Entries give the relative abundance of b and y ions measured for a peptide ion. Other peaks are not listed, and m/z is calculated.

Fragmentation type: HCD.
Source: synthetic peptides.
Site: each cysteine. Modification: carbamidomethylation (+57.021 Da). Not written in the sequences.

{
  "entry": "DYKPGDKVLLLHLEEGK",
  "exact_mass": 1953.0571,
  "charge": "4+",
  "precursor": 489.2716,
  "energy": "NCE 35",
  "mz": [147.1128, 204.1343, 279.0975, 288.1554, 333.1768, 356.6848, 384.2325, 402.6980, 407.1925, 413.2269, 426.9308, 452.2322, 460.5942, 462.2195, 465.2732, 469.7689, 484.2803, 498.2889, 504.2453, 508.7742, 516.6312, 526.3110, 541.3031, 559.3296, 561.2667, 565.3162, 575.3035, 575.8452, 603.3245, 613.6840, 621.8583, 639.8926, 676.2937, 690.3877, 697.4061, 712.3624, 725.9169, 774.4432, 804.3887, 811.4510, 825.4465, 903.4570, 938.5306, 1051.6146, 1150.6830],
  "intensity": [140, 569, 90, 30, 170, 450, 20, 20, 40, 260, 70, 90, 50, 260, 20, 330, 40, 50, 10, 50, 999, 739, 40, 380, 40, 50, 480, 190, 10, 20, 30, 40, 80, 50, 10, 350, 70, 170, 90, 20, 190, 20, 90, 50, 10],
  "label": ["y1", "y2", "b2", "y5^2", "y3", "y6^2", "y10^3", "b7^2", "b3", "y7^2", "y11^3", "b8^2", "b12^3", "y4", "y12^3", "y8^2", "y13^3", "b13^3", "b4", "b9^2", "y14^3", "y9^2", "b14^3", "y15^3", "b5", "b10^2", "y5", "y10^2", "b16^3", "y16^3", "b11^2", "y11^2", "b6", "b12^2", "y12^2", "y6", "y13^2", "y14^2", "b7", "b14^2", "y7", "b8", "y8", "y9", "y10"]
}

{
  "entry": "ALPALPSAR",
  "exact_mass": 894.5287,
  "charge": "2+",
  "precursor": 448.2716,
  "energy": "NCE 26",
  "mz": [185.1284, 272.1661, 282.1812, 353.2183, 356.2110, 430.2408, 543.3250, 614.3621, 711.4148],
  "intensity": [50, 20, 130, 20, 999, 370, 170, 120, 310],
  "label": ["b2", "y5^2", "b3", "b4", "y7^2", "y4", "y5", "y6", "y7"]
}

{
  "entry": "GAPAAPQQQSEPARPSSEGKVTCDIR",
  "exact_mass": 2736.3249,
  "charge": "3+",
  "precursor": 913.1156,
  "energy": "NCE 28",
  "mz": [175.1190, 226.1186, 288.2030, 297.1557, 368.1928, 593.3042, 721.3628, 752.8805, 836.9254, 901.4467, 944.9627, 948.4931, 1008.9920, 1065.4960, 1073.0212, 1137.0505, 1162.5487, 1185.5769, 1221.0955, 1225.5719, 1256.6141, 1305.1405, 1348.6526],
  "intensity": [12, 96, 349, 144, 229, 12, 12, 12, 144, 36, 96, 12, 72, 24, 96, 36, 48, 999, 132, 24, 72, 24, 36],
  "label": ["y1", "b3", "y2", "b4", "b5", "b7", "b8", "y13^2", "y15^2", "y16^2", "y17^2", "y8", "y18^2", "b11", "y19^2", "y20^2", "b12", "y21^2", "y22^2", "b24^2", "y23^2", "y24^2", "y12"]
}

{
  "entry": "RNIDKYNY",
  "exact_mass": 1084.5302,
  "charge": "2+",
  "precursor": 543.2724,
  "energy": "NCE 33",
  "mz": [182.0812, 271.1513, 296.1241, 384.2354, 395.7140, 452.7354, 459.1874, 499.2623, 587.2824, 627.3573, 790.4206],
  "intensity": [260, 80, 250, 170, 270, 300, 50, 999, 70, 599, 470],
  "label": ["y1", "b2", "y2", "b3", "b6^2", "b7^2", "y3", "b4", "y4", "b5", "b6"]
}

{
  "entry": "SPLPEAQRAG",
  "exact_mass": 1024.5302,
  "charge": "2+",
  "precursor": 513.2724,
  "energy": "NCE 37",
  "mz": [185.0921, 298.1761, 303.1775, 364.6879, 431.2361, 502.2732, 631.3158, 728.3686, 841.4526],
  "intensity": [380, 60, 20, 230, 30, 240, 160, 999, 110],
  "label": ["b2", "b3", "y3", "y7^2", "y4", "y5", "y6", "y7", "y8"]
}

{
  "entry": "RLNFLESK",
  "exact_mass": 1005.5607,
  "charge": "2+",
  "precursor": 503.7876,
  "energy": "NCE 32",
  "mz": [147.1128, 234.1448, 270.1924, 322.6976, 363.1874, 384.2354, 430.7349, 476.2715, 531.3038, 623.3399, 644.3879, 737.3828, 773.4304, 860.4625],
  "intensity": [290, 779, 10, 20, 60, 120, 20, 30, 430, 20, 380, 30, 999, 260],
  "label": ["y1", "y2", "b2", "b5^2", "y3", "b3", "b7^2", "y4", "b4", "y5", "b5", "y6", "b6", "b7"]
}

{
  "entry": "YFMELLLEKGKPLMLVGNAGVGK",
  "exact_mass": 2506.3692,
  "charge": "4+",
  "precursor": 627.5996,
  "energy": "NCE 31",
  "mz": [147.1128, 204.1343, 303.2027, 311.1390, 360.2242, 431.2613, 545.3042, 578.3314, 602.3256, 646.3920, 670.8896, 684.3062, 689.4062, 701.3940, 733.0864, 734.9371, 782.1092, 799.4584, 814.4781, 856.0004, 912.5424, 945.5186, 969.0845, 1033.6057, 1058.6027, 1155.6554],
  "intensity": [190, 276, 69, 500, 138, 103, 121, 121, 999, 103, 69, 52, 207, 706, 551, 172, 190, 258, 482, 379, 241, 310, 172, 121, 52, 224],
  "label": ["y1", "y2", "y3", "b2", "y4", "y5", "y6", "y12^2", "y7", "y19^3", "y14^2", "b5", "y20^3", "y8", "y21^3", "y15^2", "y22^3", "y16^2", "y9", "y17^2", "y18^2", "y10", "y19^2", "y20^2", "y11", "y12"]
}

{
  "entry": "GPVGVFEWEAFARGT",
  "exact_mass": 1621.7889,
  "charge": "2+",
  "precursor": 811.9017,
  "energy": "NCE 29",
  "mz": [155.0815, 254.1499, 311.1714, 333.1881, 404.2252, 410.2398, 551.2936, 557.3082, 622.3307, 686.3508, 723.8619, 751.3734, 752.3726, 783.3910, 872.4301, 937.4526, 1001.4727, 1066.4952, 1072.5098, 1213.5636, 1219.5782, 1312.6321, 1369.6536, 1468.7219],
  "intensity": [400, 170, 240, 60, 110, 280, 130, 70, 210, 70, 50, 240, 70, 40, 30, 420, 20, 390, 20, 999, 10, 140, 509, 80],
  "label": ["b2", "b3", "b4", "y3", "y4", "b5", "y5", "b6", "y6", "b7", "b13^2", "y7", "b14^2", "y14^2", "b8", "y8", "b9", "y9", "b10", "y10", "b11", "y11", "y12", "y13"]
}